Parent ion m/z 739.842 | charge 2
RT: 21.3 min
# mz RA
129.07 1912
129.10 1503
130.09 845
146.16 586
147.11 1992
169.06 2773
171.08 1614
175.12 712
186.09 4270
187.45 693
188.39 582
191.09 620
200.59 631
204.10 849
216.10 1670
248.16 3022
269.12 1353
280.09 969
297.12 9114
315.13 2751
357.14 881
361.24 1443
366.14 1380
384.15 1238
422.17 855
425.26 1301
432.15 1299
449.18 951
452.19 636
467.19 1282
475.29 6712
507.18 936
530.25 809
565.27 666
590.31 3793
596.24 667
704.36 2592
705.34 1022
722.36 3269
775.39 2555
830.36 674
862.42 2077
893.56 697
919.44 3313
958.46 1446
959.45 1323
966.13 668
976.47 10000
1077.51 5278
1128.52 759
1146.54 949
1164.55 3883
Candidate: EGQSTGGSANN(deam)NLTK [moderate, 75%] or EGQSTGGSANNN(deam)LTK [very weak, 10%]
Too few site-determining ions to place the modification firmly.
Observed mass: 1477.669 Da
Fragment ions for the leading candidate:
y10: 976.47
b3-H2O: 297.12
y4: 475.29
y11: 1077.51
int GQ: 186.09
y12: 1164.55
y5: 590.31
y9: 919.44
y2: 248.16
b2-H2O: 169.06
b3: 315.13
y6: 704.36
y7: 775.39
y8: 862.42
y1: 147.11
int QS: 216.10
y1-H2O: 129.10
y10-H2O: 958.46
y3: 361.24
y10-NH3: 959.45
b4-H2O: 384.15
y12-H2O: 1146.54
y1-NH3: 130.09
y11-H2O^2+: 530.25

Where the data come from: The sample comes from Marchantia polymorpha. Proteolysis: trypsin. The instrument was Orbitrap Exploris 480, and the fragmentation method was HCD.